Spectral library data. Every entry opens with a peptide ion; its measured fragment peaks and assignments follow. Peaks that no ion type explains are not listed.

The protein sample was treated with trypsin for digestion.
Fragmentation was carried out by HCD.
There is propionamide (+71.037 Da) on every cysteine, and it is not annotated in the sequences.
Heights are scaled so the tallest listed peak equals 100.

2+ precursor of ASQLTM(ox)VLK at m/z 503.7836
    (72.081,96) (V immonium)
    (84.045,85) (Q-NH3 immonium)
    (84.081,49) (K-NH3 immonium)
    (86.097,87) (L/I immonium)
    (101.071,75) (Q immonium)
    (129.102,77) (y1-H2O)
    (130.086,50) (y1-NH3)
    (131.081,31) (a2)
    (147.113,100) (y1)
    (159.077,22) (b2)
    (260.196,16) (y2)
    (607.347,38) (y5)
    (656.430,19) (y6-CH4SO)
    (720.432,31) (y6)
P(correct): 99%

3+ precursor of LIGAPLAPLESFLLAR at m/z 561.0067
    (120.081,53) (F immonium)
    (171.112,10) (internal IG)
    (175.119,33) (y1)
    (183.149,96) (internal PL-CO)
    (199.180,91) (a2)
    (211.144,78) (internal PL)
    (226.118,14) (internal GAP)
    (227.175,28) (b2)
    (229.129,10) (y2-NH3)
    (242.149,9) (internal IGA)
    (246.156,24) (y2)
    (282.180,53) (internal APL)
    (284.196,27) (b3)
    (327.240,13) (a4)
    (339.203,22) (internal IGAP)
    (340.185,29) (internal PLE)
    (355.234,15) (b4)
    (359.239,45) (y3)
    (395.264,12) (internal LAPL)
    (452.288,19) (b5)
    (472.323,56) (y4)
    (565.371,17) (b6)
    (619.393,32) (y5)
    (636.407,41) (b7)
    (706.422,88) (y6)
    (817.452,12) (y7-H2O)
    (835.465,96) (y7)
    (948.545,35) (y8)
    (1027.588,11) (y9-H2O)
    (1045.602,100) (y9)
    (1116.641,19) (y10)
P(correct): 99%